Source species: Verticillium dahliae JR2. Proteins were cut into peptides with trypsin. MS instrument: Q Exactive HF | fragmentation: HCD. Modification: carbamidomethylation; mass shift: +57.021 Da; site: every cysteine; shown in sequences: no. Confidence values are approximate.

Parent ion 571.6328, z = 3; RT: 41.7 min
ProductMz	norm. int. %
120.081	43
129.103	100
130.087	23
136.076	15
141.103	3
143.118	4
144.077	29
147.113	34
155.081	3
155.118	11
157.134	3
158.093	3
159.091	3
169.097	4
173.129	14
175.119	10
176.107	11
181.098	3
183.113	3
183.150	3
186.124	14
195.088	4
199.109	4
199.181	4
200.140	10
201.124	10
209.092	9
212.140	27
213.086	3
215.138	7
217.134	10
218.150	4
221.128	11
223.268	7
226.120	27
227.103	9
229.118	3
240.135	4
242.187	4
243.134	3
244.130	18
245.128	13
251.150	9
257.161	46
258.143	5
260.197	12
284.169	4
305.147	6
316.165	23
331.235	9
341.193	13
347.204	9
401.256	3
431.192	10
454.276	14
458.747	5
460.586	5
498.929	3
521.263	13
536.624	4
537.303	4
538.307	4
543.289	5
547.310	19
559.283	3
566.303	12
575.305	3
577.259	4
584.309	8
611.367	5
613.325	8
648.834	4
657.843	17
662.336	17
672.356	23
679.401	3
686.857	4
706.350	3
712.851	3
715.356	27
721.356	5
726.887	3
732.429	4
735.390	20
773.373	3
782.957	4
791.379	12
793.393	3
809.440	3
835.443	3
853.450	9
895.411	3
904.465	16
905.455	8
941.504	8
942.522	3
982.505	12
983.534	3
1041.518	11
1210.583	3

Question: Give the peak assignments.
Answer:
147.113,y1 +K
260.197,y2 +L
331.235,y3 +A
547.310,y5 +SE
662.336,y6 +N(deam)
791.379,y7 +E
904.465,y8 +L
1041.518,y9 +H
521.263,y9++
613.325,y11++ +AL
686.857,y12++ +F
735.390,y13++ +P
244.130,b2 +KD
559.283,b5 +PFA
129.103,y1-H2O
130.087,y1-NH3
242.187,y2-H2O
773.373,y7-H2O
226.120,b2-H2O
227.103,b2-NH3
316.165,internal PFA
431.192,internal DPFA
120.081,imm(F)

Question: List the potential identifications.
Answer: KDPFALHLEN(deam)SEALK, 0.99

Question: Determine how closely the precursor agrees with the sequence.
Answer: By calculation the m/z is 571.6333, which means an error of -0.9 ppm.